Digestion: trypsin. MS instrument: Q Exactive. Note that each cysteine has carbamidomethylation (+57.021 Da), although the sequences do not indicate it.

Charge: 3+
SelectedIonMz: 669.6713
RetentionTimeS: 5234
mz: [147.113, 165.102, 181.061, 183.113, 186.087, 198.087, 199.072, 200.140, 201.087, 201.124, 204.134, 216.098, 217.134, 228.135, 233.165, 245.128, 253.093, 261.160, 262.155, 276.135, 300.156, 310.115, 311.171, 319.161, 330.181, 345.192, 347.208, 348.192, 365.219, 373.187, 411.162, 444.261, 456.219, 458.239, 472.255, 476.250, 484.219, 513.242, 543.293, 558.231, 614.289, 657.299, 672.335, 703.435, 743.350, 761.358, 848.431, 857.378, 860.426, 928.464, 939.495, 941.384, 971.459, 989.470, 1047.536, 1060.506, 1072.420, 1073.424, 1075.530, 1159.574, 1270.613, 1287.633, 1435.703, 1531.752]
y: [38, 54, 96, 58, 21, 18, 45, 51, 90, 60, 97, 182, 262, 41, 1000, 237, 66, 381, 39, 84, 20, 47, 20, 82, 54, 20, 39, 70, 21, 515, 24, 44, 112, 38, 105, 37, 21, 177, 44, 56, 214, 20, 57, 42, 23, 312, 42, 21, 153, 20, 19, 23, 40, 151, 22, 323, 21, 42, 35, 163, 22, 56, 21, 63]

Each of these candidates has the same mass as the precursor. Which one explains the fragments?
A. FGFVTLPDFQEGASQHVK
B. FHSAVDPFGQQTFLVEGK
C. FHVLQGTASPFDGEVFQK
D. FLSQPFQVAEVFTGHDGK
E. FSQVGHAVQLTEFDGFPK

D; FLSQPFQVAEVFTGHDGK. Count of matched b and y ions: 1 for A, 3 for B, 2 for C, 17 for D and 1 for E.

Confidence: secure
Labelled peaks:
147.113,y1
204.134,y2
319.161,y3
456.219,y4
513.242,y5
614.289,y6
761.358,y7
860.426,y8
989.470,y9
1060.506,y10
1159.574,y11
1287.633,y12
1531.752,y14
261.160,b2
348.192,b3
476.250,b4
848.431,b7
743.350,y7-H2O
971.459,y9-H2O
1270.613,y12-NH3
330.181,b3-H2O
458.239,b4-H2O
233.165,a2
183.113,int. LS-H2O
198.087,int. SQ-H2O
200.140,int. QV-CO
201.087,int. AE
201.124,int. LS
216.098,int. SQ
217.134,int. PF-CO
228.135,int. QV
245.128,int. PF
253.093,int. HD
276.135,int. FQ
300.156,int. VAE
310.115,int. GHD
373.187,int. QPF
411.162,int. TGHD
472.255,int. PFQV
543.293,int. PFQVA
672.335,int. PFQVAE